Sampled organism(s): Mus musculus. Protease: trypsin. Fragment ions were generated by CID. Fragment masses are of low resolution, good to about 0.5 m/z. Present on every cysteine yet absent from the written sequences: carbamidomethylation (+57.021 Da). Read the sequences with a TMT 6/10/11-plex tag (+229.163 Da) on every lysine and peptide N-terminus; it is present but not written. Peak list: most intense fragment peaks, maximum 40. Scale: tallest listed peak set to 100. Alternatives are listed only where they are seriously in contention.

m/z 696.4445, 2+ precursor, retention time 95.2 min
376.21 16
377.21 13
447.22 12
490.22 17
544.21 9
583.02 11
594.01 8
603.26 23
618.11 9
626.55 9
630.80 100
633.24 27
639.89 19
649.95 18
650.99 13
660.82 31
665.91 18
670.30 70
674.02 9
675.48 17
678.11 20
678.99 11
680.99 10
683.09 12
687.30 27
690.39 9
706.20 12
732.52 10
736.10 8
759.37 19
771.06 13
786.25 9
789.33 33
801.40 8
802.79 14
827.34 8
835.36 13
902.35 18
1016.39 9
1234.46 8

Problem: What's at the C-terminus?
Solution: Lysine, K.

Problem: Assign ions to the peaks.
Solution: {"y1": 376.21, "y2": 447.22, "y3": 633.24, "y5": 789.33, "y6": 902.35, "b2": 490.22, "b3": 603.26, "b5": 759.37, "b7": 1016.39, "precursor-H2O²⁺": 687.30}

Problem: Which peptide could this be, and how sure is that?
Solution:
- FLLGVWAK (prob. 0.99)